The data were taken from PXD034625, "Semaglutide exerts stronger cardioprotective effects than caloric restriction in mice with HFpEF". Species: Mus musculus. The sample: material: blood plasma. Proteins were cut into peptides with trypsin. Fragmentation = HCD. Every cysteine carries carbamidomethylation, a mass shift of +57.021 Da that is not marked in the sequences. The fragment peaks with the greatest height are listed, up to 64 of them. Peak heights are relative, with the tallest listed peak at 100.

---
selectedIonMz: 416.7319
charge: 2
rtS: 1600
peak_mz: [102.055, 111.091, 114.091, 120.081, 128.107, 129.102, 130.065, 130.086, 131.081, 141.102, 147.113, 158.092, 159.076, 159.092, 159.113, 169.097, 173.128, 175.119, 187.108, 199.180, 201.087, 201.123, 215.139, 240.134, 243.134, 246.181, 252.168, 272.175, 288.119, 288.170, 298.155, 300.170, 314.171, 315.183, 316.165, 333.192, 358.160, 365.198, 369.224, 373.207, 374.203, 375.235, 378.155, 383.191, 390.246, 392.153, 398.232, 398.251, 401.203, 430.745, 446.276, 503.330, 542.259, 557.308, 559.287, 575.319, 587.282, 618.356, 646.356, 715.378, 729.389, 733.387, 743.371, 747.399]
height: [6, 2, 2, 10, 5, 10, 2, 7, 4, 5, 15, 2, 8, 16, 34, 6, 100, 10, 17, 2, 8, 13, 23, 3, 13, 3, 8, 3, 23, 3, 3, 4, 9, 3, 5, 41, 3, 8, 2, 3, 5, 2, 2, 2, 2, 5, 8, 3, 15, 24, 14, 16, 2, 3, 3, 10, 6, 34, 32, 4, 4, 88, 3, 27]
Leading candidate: VSAELWK, probability 0.60; VSAEIWK, probability 0.35
The I/L forms fit the peaks equally well.
Assignments, assuming the first: 733.387 = y6, 333.192 = y2, 159.113 = a2, 646.356 = y5, 288.119 = internal-SAE, 187.108 = b2, 159.092 = imm. W, 401.203 = internal-SAEL, 147.113 = y1, 446.276 = y3, 129.102 = y1-H2O, 575.319 = y4, 314.171 = internal-AEL, 130.086 = y1-NH3, 102.055 = imm. E, 169.097 = b2-H2O, 316.165 = y2-NH3, 715.378 = y6-H2O, 557.308 = y4-H2O, 240.134 = b3-H2O, 315.183 = y2-H2O